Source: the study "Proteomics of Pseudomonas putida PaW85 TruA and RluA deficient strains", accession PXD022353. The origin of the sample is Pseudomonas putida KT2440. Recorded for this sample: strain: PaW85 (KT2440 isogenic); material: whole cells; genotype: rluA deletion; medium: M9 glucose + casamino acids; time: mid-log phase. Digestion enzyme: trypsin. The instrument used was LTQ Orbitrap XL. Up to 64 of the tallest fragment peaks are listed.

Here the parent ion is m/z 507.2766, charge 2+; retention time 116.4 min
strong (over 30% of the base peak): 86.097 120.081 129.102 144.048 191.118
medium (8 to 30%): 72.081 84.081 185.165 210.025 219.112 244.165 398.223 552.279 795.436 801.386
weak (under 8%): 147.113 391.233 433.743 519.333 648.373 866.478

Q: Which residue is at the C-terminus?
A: It is lysine (K).

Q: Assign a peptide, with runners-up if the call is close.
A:
1) FAFEKFPK (confidence 0.99)

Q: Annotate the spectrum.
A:
84.08  imm K-NH3
120.08  imm F
129.10  y1-H2O
147.11  y1
191.12  a2
219.11  b2
244.17  y2
391.23  y3
398.22  y6++
433.74  y7++
519.33  y4
552.28  FEKF internal
648.37  y5
795.44  y6
866.48  y7

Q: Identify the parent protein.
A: Carbamoyl phosphate synthase large chain (carB, Q88DU6), residues 362 to 369.